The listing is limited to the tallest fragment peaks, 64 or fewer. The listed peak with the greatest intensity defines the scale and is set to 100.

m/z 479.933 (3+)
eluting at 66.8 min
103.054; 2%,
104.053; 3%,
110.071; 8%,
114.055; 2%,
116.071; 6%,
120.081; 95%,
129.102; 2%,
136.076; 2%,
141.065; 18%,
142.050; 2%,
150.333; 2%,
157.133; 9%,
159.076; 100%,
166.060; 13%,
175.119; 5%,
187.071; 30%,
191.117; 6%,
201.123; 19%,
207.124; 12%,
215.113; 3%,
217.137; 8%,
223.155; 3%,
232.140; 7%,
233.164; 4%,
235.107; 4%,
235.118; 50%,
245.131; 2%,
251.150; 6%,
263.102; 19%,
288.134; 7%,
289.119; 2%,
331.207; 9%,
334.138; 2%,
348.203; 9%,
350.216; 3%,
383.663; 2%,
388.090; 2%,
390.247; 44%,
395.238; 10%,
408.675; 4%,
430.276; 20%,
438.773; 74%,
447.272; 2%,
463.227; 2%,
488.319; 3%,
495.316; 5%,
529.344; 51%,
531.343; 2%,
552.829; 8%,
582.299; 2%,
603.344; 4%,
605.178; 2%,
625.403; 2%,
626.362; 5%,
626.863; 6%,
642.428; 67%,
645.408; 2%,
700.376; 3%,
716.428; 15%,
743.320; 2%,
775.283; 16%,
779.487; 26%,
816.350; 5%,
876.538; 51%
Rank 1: DAFDIPHLVVVGR - high, 99%
Mods: none | Intensity explained: 80% | Protein match: Dynamin-related protein DNM1-like (LOC116298052, A0A6P8I472) | Position in protein: 40-52 | Neutral mass: 1436.777 Da | Order taken from the database: D1-A2
Ion assignments: 175.119 [y1]; 232.140 [y2]; 331.207 [y3]; 430.276 [y4]; 529.344 [y5]; 642.428 [y6]; 779.487 [y7]; 390.247 [y7++]; 876.538 [y8]; 438.773 [y8++]; 495.316 [y9++]; 552.829 [y10++]; 626.362 [y11++]; 187.071 [b2]; 334.138 [b3]; 215.113 [y2-NH3]; 625.403 [y6-NH3]; 159.076 [a2]; 207.124 [internal-PH-CO]; 223.155 [internal-HL-CO]; 235.107 [internal-FD-CO]; 235.118 [internal-PH]; 251.150 [internal-HL]; 263.102 [internal-FD]; 348.203 [internal-IPH]; 350.216 [internal-HLV]; 447.272 [internal-PHLV]; 463.227 [internal-DIPH]; 645.408 [internal-PHLVVV]; 110.071 [imm H]; 120.081 [imm F]; 626.863 [y11++ isotope]

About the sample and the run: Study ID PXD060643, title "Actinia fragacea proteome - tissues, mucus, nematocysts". Sampled organism(s): Actinia fragacea. The sample: material: nematocysts; extract: SDT buffer protein extract, trypsin digest. Digested with trypsin. Which instrument? Q Exactive HF.